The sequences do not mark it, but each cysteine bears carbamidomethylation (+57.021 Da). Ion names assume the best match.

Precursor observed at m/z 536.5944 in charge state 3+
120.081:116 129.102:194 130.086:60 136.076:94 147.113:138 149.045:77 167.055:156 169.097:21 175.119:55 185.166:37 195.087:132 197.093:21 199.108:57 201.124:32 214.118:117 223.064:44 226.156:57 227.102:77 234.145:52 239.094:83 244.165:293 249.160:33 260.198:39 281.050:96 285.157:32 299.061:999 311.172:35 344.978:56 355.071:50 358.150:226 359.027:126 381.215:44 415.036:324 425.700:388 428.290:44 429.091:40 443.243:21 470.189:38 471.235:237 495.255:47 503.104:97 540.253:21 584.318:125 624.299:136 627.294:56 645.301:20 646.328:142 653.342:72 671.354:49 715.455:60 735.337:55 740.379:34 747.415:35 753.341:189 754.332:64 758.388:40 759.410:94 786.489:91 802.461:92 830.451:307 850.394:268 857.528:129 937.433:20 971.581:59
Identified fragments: 425.700 = y7(2+), 850.394 = y7, 471.235 = b4, 358.150 = b3, 129.102 = y1-H2O, 753.341 = y6, 147.113 = y1, 624.299 = y5, 195.087 = b2, 584.318 = b5, 120.081 = imm. F, 136.076 = imm. Y, 653.342 = b6-H2O, 130.086 = y1-NH3, 735.337 = y6-H2O, 234.145 = y2, 671.354 = b6, 495.255 = y4, 381.215 = y3, 758.388 = b7, 470.189 = PEEN internal, 740.379 = b7-H2O, 443.243 = a4, 937.433 = y8
Top candidate: GHYLISSPEENFSK
ID confidence: firm, 99%
Other candidates: none
Modified residues: none; Molecular formula: C72H106N18O24; Cleavages seen: 12 of 13; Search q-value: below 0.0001; Source protein: H15 domain-containing protein (100121809, A0A7M7LMQ1); Measured neutral mass: 1606.761 Da; Order taken from the database: G1-H2

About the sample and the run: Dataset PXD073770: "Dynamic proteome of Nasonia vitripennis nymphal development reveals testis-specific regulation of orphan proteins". Sample species: Nasonia vitripennis. The peptides result from digestion with trypsin. MS/MS acquired on Q Exactive HF.